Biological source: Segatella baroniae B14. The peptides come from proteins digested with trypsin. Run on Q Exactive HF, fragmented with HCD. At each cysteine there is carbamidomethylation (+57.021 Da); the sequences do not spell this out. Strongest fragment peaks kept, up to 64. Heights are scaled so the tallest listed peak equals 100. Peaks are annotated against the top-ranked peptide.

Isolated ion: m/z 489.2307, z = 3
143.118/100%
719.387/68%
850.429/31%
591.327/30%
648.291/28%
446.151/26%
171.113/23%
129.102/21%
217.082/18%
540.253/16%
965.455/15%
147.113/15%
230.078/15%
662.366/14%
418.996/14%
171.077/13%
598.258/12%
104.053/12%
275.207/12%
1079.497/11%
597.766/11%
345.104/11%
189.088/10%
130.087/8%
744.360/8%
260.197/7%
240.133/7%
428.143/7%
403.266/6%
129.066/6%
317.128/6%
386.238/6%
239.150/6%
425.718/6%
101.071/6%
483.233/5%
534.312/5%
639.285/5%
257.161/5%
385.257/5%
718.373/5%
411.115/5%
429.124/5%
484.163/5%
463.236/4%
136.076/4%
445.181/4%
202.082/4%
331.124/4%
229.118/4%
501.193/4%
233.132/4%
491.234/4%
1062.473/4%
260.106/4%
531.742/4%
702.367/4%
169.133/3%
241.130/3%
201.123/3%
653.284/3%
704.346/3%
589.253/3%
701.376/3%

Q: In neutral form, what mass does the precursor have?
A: 1464.670 Da, which is the difference m/z − 1.00728 multiplied by 3.

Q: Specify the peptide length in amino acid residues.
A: Peptide length = 14 residues.

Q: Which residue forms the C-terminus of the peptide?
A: Lysine, i.e. K.

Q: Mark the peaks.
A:
143.118,a2
719.387,y7
850.429,y8
591.327,y5
648.291,y12++
446.151,int. TDND
171.113,b2
129.102,y1-H2O
217.082,int. TD
540.253,y10++
965.455,y9
147.113,y1
230.078,int. DN
662.366,y6
104.053,immonium M
275.207,y2
1079.497,y10
597.766,y11++
345.104,int. DND
189.088,int. TD-CO
130.087,y1-NH3
403.266,y3
129.066,int. GA
317.128,int. GMQ
386.238,y3-NH3
425.718,y8++
101.071,immonium Q
483.233,y9++
534.312,y4
639.285,y12-H2O++
257.161,int. QK
385.257,y3-H2O
202.082,int. DN-CO
331.124,int. TDN
1062.473,y10-NH3
260.106,int. MQ
531.742,y10-NH3++
702.367,y7-NH3
201.123,int. VT
589.253,y11-NH3++

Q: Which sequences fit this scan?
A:
  AVTDNDMGAGMQKK	secure, 99%